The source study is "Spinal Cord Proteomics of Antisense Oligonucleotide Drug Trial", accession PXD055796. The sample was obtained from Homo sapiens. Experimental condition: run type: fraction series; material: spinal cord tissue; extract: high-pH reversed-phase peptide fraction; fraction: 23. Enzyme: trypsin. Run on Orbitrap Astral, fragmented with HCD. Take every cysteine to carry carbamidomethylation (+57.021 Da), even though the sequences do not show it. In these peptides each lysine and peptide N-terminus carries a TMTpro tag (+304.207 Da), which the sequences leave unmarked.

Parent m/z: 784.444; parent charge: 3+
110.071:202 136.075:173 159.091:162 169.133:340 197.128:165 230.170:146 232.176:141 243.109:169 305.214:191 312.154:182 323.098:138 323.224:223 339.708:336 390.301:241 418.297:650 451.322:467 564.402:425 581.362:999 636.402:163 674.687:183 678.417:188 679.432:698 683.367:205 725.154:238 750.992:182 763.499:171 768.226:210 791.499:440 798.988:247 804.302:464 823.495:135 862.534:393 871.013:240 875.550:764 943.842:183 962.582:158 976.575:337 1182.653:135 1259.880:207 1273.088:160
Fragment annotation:
imm Y: 136.075
PV-CO internal: 169.133
PV internal: 197.128
NQ internal: 243.109
cleaved tag: 305.214
PVD internal: 312.154
a1: 390.301
b1: 418.297
y1: 451.322
y2: 564.402
b2: 581.362
b3: 678.417
y3: 679.432
a4: 763.499
b4: 791.499
b5: 862.534
y5: 875.550
y6: 962.582
b6: 976.575
Leading candidate: LYPIANGNNQSPVDIK (99%)
Theoretical neutral mass: 2350.3142 Da | Intensity explained: 62% | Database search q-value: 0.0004 | Source protein: Carbonic anhydrase 1 (CA1, P00915) | Position in protein: 20-35 | Protein's organism: Homo sapiens | Observed mass: 2350.310 Da